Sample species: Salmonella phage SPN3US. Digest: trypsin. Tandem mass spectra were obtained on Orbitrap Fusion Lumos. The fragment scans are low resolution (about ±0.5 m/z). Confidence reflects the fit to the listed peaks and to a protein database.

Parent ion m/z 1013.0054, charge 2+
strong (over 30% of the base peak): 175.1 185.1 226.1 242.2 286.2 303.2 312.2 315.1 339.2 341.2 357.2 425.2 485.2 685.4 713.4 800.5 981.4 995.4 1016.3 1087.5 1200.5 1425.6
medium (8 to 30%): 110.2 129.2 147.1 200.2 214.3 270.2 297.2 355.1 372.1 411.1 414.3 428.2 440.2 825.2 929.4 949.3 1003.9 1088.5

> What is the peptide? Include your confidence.
GDIQADPQLASEDFIIHR, 99%

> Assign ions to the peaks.
175.1 = y1, 312.2 = y2, 425.2 = y3, 685.4 = y5, 800.5 = y6, 929.4 = y7, 1016.3 = y8, 1087.5 = y9, 1200.5 = y10, 1425.6 = y12, 713.4 = y12(2+), 286.2 = b3, 414.3 = b4, 485.2 = b5, 825.2 = b8, 1003.9 = parent-H2O(2+), 110.2 = immonium H, 1088.5 = y9 isotope

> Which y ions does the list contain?
y1, y2, y3, y5, y6, y7, y8, y9, y10 and y12.

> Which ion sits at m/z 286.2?
m/z 286.2, ion b3, the first 3 residues (GDI), charge 1+.